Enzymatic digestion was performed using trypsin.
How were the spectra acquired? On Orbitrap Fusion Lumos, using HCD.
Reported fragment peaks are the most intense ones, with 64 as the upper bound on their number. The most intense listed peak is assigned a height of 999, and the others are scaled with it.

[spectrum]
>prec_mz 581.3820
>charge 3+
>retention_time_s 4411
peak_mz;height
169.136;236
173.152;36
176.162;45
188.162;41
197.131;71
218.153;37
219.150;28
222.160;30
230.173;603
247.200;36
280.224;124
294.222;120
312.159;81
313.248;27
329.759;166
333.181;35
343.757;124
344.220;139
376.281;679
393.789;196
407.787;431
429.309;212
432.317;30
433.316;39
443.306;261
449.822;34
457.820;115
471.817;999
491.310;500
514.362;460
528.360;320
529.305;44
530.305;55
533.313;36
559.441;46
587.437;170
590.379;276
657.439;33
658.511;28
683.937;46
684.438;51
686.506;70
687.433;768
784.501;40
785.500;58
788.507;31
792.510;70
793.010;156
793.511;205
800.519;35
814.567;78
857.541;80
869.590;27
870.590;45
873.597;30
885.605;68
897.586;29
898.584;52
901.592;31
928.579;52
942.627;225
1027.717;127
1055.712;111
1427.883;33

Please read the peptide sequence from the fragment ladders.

With m/z 581.3820 and charge 3+, the precursor has a neutral mass of 1741.124 Da.

y ladder as read from the C-terminus, with water plus a proton (19.018) as the base:
y1 376.281: +357.263 = K(+229.16)
y2 491.310: +115.029 = D
y3 590.379: +99.069 = V
y4 687.433: +97.054 = P
y5 800.519: +113.086 = L/I
y6 857.541: +57.022 = G
y7 928.579: +71.038 = A
Mass difference, last y ion to MH+: 813.55 = unidentified residues

Beginning at a proton (1.007), read the b ions from the N-terminus:
b1 587.437: +586.430 = K(+229.16) with the terminal +229.16
b2 686.506: +99.069 = V
b3 814.567: +128.061 = Q
b4 885.605: +71.038 = A
b5 942.627: +57.022 = G
b6 1055.712: +113.085 = L/I

The peptide (+229.16)-K(+229.16)VQAGLPVDK(+229.16) is the match, with a theoretical mass of 1741.107 Da. The masses do not tell L from I, so that choice is not read from the ladders.

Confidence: 0.99
Ions assigned:
  376.281 y1 +K(+229.16)
  491.310 y2 +D
  590.379 y3 +V
  687.433 y4 +P
  344.220 y4(2+)
  800.519 y5 +L
  857.541 y6 +G
  928.579 y7 +A
  587.437 b1 +(+229.16)-K(+229.16)
  294.222 b1(2+)
  686.506 b2 +V
  343.757 b2(2+)
  814.567 b3 +Q
  407.787 b3(2+)
  885.605 b4 +A
  443.306 b4(2+)
  942.627 b5 +G
  471.817 b5(2+)
  1055.712 b6 +L
  528.360 b6(2+)
  683.937 b9(2+) +PVD
  559.441 a1
  658.511 a2
  1027.717 a6
  169.136 int PV-28
  197.131 int PV
  312.159 int PVD
  230.173 tag ion
  684.438 b9(2+) M+1